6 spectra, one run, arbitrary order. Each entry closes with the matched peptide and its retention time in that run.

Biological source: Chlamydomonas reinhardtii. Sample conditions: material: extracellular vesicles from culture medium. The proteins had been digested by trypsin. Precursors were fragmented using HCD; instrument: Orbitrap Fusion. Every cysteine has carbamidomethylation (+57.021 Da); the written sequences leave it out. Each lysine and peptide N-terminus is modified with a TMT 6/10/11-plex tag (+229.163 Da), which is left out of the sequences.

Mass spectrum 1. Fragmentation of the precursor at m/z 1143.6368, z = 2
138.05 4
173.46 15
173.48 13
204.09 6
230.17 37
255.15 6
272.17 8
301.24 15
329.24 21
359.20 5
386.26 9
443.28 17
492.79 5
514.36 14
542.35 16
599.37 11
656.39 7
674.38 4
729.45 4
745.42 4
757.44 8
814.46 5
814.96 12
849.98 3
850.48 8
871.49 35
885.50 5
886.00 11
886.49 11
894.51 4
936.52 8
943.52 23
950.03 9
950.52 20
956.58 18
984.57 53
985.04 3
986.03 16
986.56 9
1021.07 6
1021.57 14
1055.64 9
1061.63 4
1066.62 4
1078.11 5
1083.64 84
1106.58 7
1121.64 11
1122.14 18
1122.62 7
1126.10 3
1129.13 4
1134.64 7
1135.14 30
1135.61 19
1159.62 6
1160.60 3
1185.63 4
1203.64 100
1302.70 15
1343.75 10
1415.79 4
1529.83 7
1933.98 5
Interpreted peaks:
230.17  cleaved tag
255.15  y2-NH3
272.17  y2
301.24  a1
329.24  b1
359.20  y3
386.26  b2
443.28  b3
514.36  a4
542.35  b4
599.37  b5
656.39  b6
674.38  y6
729.45  a7
745.42  y7
757.44  b7
871.49  b8
943.52  y9
956.58  a9
984.57  b9
1055.64  a10
1066.62  b10-NH3
1083.64  b10
1106.58  y10
1134.64  precursor-H2O++
1135.14  precursor-NH3++
1185.63  y11-H2O
1203.64  y11
1302.70  y12
1343.75  b12
1415.79  y13
1529.83  y14
Interpretation: VGGVGGTNLVPYPTATTISPR
Est. probability: 0.99
Alternative assignments: none in contention
RT (min): 27.9

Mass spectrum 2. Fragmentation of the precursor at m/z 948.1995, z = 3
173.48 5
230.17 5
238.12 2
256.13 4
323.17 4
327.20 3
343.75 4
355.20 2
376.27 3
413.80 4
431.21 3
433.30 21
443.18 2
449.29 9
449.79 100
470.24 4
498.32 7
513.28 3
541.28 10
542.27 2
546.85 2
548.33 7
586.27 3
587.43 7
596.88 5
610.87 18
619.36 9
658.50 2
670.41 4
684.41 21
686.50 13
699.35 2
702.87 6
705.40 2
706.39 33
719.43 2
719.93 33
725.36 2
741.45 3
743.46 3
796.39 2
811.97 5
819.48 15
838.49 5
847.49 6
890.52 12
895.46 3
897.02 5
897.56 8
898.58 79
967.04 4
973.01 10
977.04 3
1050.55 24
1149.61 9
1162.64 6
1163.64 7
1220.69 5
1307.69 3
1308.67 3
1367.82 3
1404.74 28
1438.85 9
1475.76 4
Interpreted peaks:
230.17  cleaved tag
238.12  APS-H2O internal
256.13  APS internal
323.17  PPQ internal
343.75  b2++
355.20  PSAV internal
376.27  y1
433.30  y2
449.79  b4++
470.24  PPQF internal
498.32  b5++
541.28  PPQFA internal
546.85  b6++
548.33  y3
586.27  PSAVCA internal
587.43  b1
610.87  b7++
619.36  y4
658.50  a2
684.41  b8++
686.50  b2
702.87  y12++
706.39  y5
719.93  b9++
811.97  b11++
819.48  y6
838.49  b12-H2O++
847.49  b12++
890.52  y7
897.02  b13++
898.58  b4
973.01  y17++
977.04  b14++
1050.55  y8
1149.61  y9
1307.69  y11
1367.82  b8
1404.74  y12
1438.85  b9
1475.76  y13
Interpretation: KVPDPPQFAPSAVCAISADGK
Est. probability: 0.99
Alternative assignments: none in contention
RT (min): 28.1

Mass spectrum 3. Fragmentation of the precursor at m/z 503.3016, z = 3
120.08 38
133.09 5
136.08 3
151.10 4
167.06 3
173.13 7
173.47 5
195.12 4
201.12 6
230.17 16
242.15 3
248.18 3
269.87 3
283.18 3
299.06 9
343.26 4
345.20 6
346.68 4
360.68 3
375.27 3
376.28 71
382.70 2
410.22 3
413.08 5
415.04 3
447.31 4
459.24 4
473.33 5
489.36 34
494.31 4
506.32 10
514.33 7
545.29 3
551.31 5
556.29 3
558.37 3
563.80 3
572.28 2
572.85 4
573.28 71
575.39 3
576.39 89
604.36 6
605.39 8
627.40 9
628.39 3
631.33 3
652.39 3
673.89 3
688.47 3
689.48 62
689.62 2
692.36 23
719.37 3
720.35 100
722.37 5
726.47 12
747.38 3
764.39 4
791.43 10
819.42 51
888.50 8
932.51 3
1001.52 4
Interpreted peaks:
120.08  F immonium
173.13  IS-CO internal
201.12  IS internal
230.17  cleaved tag
345.20  b1
376.28  y1
459.24  b3
489.36  y2
545.29  a4
573.28  b4
576.39  y3
689.48  y4
692.36  a5
720.35  b5
791.43  a6
819.42  b6
932.51  b7
1001.52  b8-H2O
Interpretation: N[+0.9840]GGNFVISIK
Est. probability: 0.99
Alternative assignments: none in contention
RT (min): 27.1

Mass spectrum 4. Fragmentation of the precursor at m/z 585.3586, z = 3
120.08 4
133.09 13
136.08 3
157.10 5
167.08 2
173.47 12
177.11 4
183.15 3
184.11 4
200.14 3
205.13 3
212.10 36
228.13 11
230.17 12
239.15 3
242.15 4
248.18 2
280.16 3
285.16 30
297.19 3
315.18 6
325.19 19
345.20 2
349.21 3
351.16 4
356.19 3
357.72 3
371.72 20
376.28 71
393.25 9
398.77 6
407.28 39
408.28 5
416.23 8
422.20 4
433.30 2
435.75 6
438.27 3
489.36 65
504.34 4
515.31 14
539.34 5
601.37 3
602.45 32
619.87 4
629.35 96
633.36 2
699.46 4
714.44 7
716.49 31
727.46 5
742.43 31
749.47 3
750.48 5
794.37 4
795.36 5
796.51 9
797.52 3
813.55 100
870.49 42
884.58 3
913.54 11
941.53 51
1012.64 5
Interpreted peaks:
184.11  PN-CO internal
200.14  NI-CO internal
212.10  PN internal
228.13  NI internal
230.17  cleaved tag
242.15  IAG internal
285.16  AVN internal
325.19  PNL internal
345.20  b1
356.19  NIAG internal
376.28  y1
398.77  y5-NH3++
416.23  b2
438.27  PNLL internal
489.36  y2
515.31  b3
602.45  y3
629.35  b4
699.46  y4-NH3
714.44  a5
716.49  y4
742.43  b5
796.51  y5-NH3
813.55  y5
870.49  b7
884.58  y6
913.54  a8
941.53  b8
1012.64  y8
Interpretation: DAVNIAGAPNLLK
Est. probability: 0.99
Alternative assignments: none in contention
RT (min): 28.0

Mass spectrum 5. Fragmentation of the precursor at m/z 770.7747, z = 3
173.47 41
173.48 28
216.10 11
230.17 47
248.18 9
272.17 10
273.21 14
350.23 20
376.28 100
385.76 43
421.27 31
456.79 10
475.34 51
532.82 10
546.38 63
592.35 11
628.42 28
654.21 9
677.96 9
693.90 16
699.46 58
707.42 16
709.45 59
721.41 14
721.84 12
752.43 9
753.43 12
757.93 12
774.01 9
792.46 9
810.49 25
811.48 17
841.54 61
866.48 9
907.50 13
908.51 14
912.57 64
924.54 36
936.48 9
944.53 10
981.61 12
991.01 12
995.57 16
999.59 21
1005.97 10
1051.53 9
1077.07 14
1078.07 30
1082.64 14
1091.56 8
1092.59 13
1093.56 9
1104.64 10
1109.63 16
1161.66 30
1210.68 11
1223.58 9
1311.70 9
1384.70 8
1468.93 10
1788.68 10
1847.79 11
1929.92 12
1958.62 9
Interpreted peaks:
216.10  TN internal
230.17  cleaved tag
376.28  y1
475.34  y2
546.38  y3
628.42  b4
699.46  b5
709.45  y4
810.49  y5
841.54  b7
907.50  y6-NH3
908.51  y6-NH3 M+1
912.57  b8
924.54  y6
995.57  y7
1082.64  b10-H2O
1092.59  y8-NH3
1109.63  y8
1210.68  y9
1311.70  y10
Interpretation: LTLAAAAASTTNANTYAVK
Est. probability: 0.99
Alternative assignments: none in contention
RT (min): 28.0

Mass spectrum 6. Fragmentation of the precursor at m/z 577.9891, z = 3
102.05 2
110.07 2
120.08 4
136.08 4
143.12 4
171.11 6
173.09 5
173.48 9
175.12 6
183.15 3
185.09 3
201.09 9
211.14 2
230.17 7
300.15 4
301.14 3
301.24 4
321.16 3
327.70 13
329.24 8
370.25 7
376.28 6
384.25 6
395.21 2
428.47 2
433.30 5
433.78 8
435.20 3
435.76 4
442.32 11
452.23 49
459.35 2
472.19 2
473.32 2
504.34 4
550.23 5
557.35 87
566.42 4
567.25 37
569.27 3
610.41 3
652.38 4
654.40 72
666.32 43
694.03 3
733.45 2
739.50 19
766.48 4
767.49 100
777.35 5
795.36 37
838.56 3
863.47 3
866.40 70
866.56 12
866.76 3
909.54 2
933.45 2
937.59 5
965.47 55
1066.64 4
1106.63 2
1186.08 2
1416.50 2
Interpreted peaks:
102.05  E immonium
136.08  Y immonium
143.12  VA-CO internal
171.11  VA internal
173.09  AE-CO internal
175.12  y1
183.15  PI-CO internal
201.09  AE internal
211.14  PI internal
230.17  cleaved tag
300.15  VAE internal
301.24  a1
321.16  y2-NH3
329.24  b1
395.21  y3
435.20  y4-NH3
442.32  b2
452.23  y4
550.23  y5-NH3
557.35  b3
567.25  y5
654.40  b4
666.32  y6
739.50  a5
767.49  b5
777.35  y7-H2O
795.36  y7
838.56  a6
866.40  y8
866.56  b6
937.59  b7
965.47  y9
1066.64  b8
Interpretation: VLDPIVAEVN[+0.9840]GGYR
Est. probability: 0.99
Alternative assignments: none in contention
RT (min): 31.6